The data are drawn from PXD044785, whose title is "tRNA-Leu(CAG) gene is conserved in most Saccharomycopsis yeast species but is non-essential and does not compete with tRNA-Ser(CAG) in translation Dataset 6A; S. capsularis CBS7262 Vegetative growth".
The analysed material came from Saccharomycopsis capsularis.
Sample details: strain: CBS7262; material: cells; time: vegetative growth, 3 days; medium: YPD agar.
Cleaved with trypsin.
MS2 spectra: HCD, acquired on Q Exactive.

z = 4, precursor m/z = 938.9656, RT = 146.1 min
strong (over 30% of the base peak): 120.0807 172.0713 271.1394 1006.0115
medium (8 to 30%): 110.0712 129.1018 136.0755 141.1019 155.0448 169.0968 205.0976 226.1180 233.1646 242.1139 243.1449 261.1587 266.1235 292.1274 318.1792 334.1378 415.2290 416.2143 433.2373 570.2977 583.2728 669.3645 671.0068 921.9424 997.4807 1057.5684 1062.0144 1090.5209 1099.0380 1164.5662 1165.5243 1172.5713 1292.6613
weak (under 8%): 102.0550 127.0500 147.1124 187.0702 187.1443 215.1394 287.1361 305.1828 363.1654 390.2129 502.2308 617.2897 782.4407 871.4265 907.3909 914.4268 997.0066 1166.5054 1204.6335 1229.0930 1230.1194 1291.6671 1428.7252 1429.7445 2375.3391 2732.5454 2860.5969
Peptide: GNVFTNYQTGTILFGEPATNAQHSFFQLVHQGTK - highly likely
Modifications: none
Matched intensity: 86%
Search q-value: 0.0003
Assignments: 172.0713 is b2 | 120.0807 is imm F | 1006.0115 is y18++ | 271.1394 is b3 | 570.2977 is y5 | 1099.0380 is y20++ | 136.0755 is imm Y | 1172.5713 is y21++ | 205.0976 is internal FG | 243.1449 is a3 | 169.0968 is internal PA | 233.1646 is internal LF-CO | 433.2373 is y4 | 671.0068 is y18+++ | 110.0712 is imm H | 997.4807 is y18-NH3++ | 416.2143 is y4-NH3 | 141.1019 is internal PA-CO | 415.2290 is y4-H2O | 318.1792 is internal LFG | 261.1587 is internal LF | 334.1378 is internal FGE | 1057.5684 is y9 | 155.0448 is b2-NH3 | 129.1018 is y1-H2O | 292.1274 is internal YQ | 266.1235 is internal QH | 1165.5243 is b11-H2O | 1062.0144 is y19-NH3++ | 669.3645 is y6 | 1090.5209 is y20-NH3++ | 1166.5054 is b11-NH3 | 187.0702 is internal GE | 997.0066 is y18-H2O++ | 907.3909 is b8-NH3 | 1204.6335 is y10 | 871.4265 is y15++ | 187.1443 is internal TI-CO | 305.1828 is y3 | 1428.7252 is y12 | 215.1394 is internal TI | 287.1361 is internal QTG | 363.1654 is internal FTN | 1291.6671 is y11 | 147.1124 is y1 | 782.4407 is y7 | 102.0550 is imm E | 502.2308 is b5-NH3